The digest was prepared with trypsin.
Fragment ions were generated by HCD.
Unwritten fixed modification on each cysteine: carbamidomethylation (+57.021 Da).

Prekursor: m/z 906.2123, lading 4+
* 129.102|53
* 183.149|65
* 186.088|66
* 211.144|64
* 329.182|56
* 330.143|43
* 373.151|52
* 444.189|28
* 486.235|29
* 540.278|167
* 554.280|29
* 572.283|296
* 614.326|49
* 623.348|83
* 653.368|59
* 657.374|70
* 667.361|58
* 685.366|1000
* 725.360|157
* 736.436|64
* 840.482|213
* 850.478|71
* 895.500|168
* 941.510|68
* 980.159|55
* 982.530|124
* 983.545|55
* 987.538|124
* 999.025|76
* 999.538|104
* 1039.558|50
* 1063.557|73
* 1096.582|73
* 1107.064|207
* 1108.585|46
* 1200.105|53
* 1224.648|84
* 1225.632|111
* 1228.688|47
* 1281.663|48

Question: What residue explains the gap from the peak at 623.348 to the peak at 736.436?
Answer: Gap of 113.088 observed, consistent with residue mass 113.084 for leucine or isoleucine (L/I).

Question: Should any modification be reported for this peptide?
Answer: None.

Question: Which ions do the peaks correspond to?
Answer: {"y5+": 623.35, "y6+": 736.44, "y7+": 850.48, "y8+": 987.54, "y10+": 1228.69, "y14++": 840.48, "y16++": 941.51, "y17++": 999.03, "y18++": 1063.56, "y19++": 1107.06, "b3+": 329.18, "b5+": 572.28, "b6+": 685.37, "b8+": 895.50, "b9+": 982.53, "b10+": 1039.56, "b11+": 1096.58, "b12+": 1224.65, "b13+": 1281.66, "b5-H2O+": 554.28, "b6-H2O+": 667.36, "b11-NH3++": 540.28, "a6+": 657.37, "int LP-CO": 183.15, "int GQ": 186.09, "int LP": 211.14, "int SGGQ": 330.14, "int EGW": 373.15, "int AEGW": 444.19, "int EGWL": 486.24}

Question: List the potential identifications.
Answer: KAEGWLPLSGGQGQSEDSDPLLQQIHNITSFIR
Confidence in the match: very high
Close rivals: none